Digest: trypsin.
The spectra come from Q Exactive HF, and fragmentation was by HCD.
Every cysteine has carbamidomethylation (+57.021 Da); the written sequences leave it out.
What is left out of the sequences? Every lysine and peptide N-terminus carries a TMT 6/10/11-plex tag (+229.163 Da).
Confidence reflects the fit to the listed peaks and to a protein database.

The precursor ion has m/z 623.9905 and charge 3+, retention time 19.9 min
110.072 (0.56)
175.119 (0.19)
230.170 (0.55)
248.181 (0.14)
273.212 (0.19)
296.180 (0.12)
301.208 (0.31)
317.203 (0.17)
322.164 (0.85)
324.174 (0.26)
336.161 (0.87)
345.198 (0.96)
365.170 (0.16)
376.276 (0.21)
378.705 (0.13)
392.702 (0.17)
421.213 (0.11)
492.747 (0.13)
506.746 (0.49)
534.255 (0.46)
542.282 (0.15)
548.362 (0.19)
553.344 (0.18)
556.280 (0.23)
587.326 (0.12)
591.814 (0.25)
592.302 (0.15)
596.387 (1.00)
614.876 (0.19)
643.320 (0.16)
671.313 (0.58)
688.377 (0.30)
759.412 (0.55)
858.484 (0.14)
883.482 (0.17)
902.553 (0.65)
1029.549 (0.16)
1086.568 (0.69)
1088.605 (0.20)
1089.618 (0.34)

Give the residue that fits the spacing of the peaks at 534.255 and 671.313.
It works out to 137.058, which fits histidine (H) (residue mass 137.059).

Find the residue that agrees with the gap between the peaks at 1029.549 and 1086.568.
For a gap of 57.019, the match is glycine (G), with residue mass 57.021.

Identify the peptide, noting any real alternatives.
GSCHIGGNVATNAGGLR
Posterior probability: 0.98

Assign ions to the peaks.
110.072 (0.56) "immonium H"
175.119 (0.19) "y1"
230.170 (0.55) "cleaved tag"
248.181 (0.14) "?"
273.212 (0.19) "?"
296.180 (0.12) "?"
301.208 (0.31) "?"
317.203 (0.17) "?"
322.164 (0.85) "?"
324.174 (0.26) "?"
336.161 (0.87) "b4++"
345.198 (0.96) "?"
365.170 (0.16) "?"
376.276 (0.21) "?"
378.705 (0.13) "?"
392.702 (0.17) "b5++"
421.213 (0.11) "b6++"
492.747 (0.13) "?"
506.746 (0.49) "b8++"
534.255 (0.46) "b3"
542.282 (0.15) "?"
548.362 (0.19) "?"
553.344 (0.18) "?"
556.280 (0.23) "b9++"
587.326 (0.12) "y6"
591.814 (0.25) "y13-NH3++"
592.302 (0.15) "?"
596.387 (1.00) "?"
614.876 (0.19) "?"
643.320 (0.16) "a4"
671.313 (0.58) "b4"
688.377 (0.30) "y7"
759.412 (0.55) "y8"
858.484 (0.14) "y9"
883.482 (0.17) "?"
902.553 (0.65) "?"
1029.549 (0.16) "y11"
1086.568 (0.69) "y12"
1088.605 (0.20) "?"
1089.618 (0.34) "?"

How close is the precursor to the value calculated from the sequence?
m/z (calc) = 623.9899; error = +1.0 ppm.

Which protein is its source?
D-2-hydroxyglutarate dehydrogenase, mitochondrial (D2hgdh, P84850), residues 210 to 226.